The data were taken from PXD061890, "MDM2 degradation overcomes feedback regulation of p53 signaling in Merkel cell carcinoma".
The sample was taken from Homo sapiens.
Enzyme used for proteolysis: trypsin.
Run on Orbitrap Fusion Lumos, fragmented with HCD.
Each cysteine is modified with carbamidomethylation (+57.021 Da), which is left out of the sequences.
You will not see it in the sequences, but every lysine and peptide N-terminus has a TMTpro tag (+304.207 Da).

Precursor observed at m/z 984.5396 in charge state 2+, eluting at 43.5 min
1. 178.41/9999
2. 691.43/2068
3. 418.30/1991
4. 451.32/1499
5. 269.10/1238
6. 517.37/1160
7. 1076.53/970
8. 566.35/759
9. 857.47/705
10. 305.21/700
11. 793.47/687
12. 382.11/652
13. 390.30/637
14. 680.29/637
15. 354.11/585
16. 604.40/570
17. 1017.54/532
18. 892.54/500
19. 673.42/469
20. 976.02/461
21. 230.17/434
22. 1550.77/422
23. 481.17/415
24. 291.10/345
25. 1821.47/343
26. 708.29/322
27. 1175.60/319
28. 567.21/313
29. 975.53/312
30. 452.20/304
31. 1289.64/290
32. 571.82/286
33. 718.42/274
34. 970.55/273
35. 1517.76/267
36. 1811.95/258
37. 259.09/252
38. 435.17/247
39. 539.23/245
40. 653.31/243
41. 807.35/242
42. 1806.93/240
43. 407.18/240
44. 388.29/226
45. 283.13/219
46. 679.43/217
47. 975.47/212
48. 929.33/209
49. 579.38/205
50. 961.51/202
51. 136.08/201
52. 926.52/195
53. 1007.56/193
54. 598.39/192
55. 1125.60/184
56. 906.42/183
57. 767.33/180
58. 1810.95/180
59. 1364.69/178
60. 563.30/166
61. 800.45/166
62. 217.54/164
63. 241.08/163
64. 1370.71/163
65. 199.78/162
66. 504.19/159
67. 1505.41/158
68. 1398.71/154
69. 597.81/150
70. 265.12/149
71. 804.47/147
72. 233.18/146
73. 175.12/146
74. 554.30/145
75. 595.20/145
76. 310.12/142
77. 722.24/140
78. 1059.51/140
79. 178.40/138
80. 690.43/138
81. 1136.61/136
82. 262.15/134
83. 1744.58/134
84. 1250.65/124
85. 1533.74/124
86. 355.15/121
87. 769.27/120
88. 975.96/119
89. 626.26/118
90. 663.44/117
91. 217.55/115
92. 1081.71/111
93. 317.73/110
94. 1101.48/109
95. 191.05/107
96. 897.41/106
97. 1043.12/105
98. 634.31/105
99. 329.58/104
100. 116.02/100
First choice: IWNNEDVNLDK
ID confidence: 0.99
Mods: only the fixed ones | Precursor mass error: +1.9 ppm | Intensity explained: 27% | Backbone bonds with an ion: 10 of 10 | Source protein: Nucleolar protein 11 (NOL11, Q9H8H0) | Protein's organism: Homo sapiens | Neutral mass: 1967.065 Da | Order not fixed by the main ion series: none
Peak annotations: 305.21 tag ion, 390.30 a1, 418.30 b1, 451.32 y1, 566.35 y2, 679.43 y3, 690.43 a3, 718.42 b3, 793.47 y4, 892.54 y5, 961.51 b5, 975.53 precursor-H2O++, 976.02 precursor-NH3++, 1007.56 y6, 1059.51 b6-NH3, 1076.53 b6, 1136.61 y7, 1175.60 b7, 1250.65 y8, 1289.64 b8, 1364.69 y9, 1517.76 b10, 1533.74 y10-NH3, 1550.77 y10